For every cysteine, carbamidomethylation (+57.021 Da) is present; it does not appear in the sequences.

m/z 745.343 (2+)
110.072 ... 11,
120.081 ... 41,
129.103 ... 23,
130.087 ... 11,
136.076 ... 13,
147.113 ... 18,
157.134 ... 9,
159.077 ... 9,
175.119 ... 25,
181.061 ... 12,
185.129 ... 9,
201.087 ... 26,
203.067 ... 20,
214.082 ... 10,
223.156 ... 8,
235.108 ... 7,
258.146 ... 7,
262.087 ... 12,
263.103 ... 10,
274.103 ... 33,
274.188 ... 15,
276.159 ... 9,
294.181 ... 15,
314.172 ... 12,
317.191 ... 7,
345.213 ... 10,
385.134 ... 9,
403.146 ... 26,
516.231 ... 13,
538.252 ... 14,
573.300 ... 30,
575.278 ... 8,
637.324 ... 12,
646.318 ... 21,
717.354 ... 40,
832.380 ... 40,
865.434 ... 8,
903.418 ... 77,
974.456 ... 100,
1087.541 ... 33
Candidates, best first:
1) SDAELAADAAEEAAR: 99%
Modified residues: none; Calculated mass: 1488.6692 Da; Intensity explained: 63%; Backbone bonds with an ion: 11 of 14; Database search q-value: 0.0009; Protein match: TUG ubiquitin-like domain-containing protein (SMACR_04581, A0A8S9A758); Taxon: Sordaria macrospora
Fragment annotation: 157.134 [int. LA-CO] | 175.119 [y1] | 185.129 [int. LA] | 201.087 [int. AE] | 203.067 [b2] | 274.103 [b3] | 314.172 [int. AEL] | 317.191 [y3] | 385.134 [b4-H2O] | 403.146 [b4] | 516.231 [b5] | 575.278 [y5] | 646.318 [y6] | 717.354 [y7] | 832.380 [y8] | 903.418 [y9] | 974.456 [y10] | 1087.541 [y11]

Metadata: Derived from Sordaria macrospora. Conditions of this sample: material: mycelium; medium: Sordaria Westergaard's medium with 50 nM biotin and 40 mg/L arginine; time: 4 days growth; treatment: biotin boost 10 µM, 30 min; extract: biotin affinity purification (Strep-Tactin). The protease here was trypsin. Tandem mass spectra were obtained on Q Exactive HF. Fragment peaks have been charge-reduced to 1+ wherever their charge could be determined.